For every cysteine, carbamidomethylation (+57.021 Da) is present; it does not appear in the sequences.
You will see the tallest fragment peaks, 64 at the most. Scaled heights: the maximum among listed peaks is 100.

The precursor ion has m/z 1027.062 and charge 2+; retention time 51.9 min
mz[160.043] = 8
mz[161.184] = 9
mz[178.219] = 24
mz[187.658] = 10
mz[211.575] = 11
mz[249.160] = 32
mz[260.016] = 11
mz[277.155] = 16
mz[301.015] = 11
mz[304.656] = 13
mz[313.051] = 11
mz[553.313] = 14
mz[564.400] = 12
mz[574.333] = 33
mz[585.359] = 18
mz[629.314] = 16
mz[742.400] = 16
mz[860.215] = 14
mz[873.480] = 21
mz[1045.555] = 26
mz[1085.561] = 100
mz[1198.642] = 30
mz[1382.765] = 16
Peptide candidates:
  LITDVEALIPDLADIGTQR [0.90]
Calculated mass: 2052.1103 Da | Bond coverage: 6 of 18 | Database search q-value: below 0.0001 | Taxon: Flavobacterium johnsoniae | Observed mass: 2052.109 Da | Residues the ladder does not order: L1-E6, P10-D11, L12-D14, I15-R19
Ions assigned: y(5) = 574.33; y(8) = 873.48; y(10) = 1085.56; y(11) = 1198.64; y(13) = 1382.77; b(7) = 742.40

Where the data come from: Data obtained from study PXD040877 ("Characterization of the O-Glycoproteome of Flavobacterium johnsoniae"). organism=Flavobacterium johnsoniae UW101. Sample details: strain: UW101; extract: SDS-PAGE gel bands, trypsin digest. Proteins were proteolysed with trypsin. These spectra were measured on Orbitrap Fusion Lumos.